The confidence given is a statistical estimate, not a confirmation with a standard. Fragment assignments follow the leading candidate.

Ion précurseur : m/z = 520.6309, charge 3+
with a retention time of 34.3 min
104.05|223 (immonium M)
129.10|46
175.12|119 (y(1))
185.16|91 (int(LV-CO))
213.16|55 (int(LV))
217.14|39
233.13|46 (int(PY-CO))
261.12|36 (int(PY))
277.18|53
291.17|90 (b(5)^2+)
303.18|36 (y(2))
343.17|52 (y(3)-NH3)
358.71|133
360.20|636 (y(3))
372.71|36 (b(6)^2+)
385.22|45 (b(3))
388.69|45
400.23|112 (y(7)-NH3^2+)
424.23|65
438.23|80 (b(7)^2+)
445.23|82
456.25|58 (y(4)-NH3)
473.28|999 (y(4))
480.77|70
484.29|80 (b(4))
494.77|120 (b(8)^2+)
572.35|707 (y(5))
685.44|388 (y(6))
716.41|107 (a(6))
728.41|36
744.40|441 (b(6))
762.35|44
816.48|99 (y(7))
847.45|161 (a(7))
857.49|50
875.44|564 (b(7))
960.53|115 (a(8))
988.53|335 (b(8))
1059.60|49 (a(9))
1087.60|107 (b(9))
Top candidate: LDRVPYMLVLGQR - 99%
Modified residues: none; Molecular formula: C70H118N20O18S; Precursor mass error: +3.5 ppm; Explained intensity: 90%; Cleavages seen: 10 of 12; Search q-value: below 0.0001; Taxon: Akkermansia muciniphila; Observed mass: 1558.871 Da; Order taken from the database: L1-R3

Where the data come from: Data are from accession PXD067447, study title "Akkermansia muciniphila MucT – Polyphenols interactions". Source species: Akkermansia muciniphila ATCC BAA-835. Conditions of this sample: strain: MucT (ATCC BAA-835); material: cells; medium: basal medium; treatment: vehicle control; time: 12 h. The digest was prepared with trypsin. Mass spectrometer Orbitrap Exploris 480, fragmentation HCD.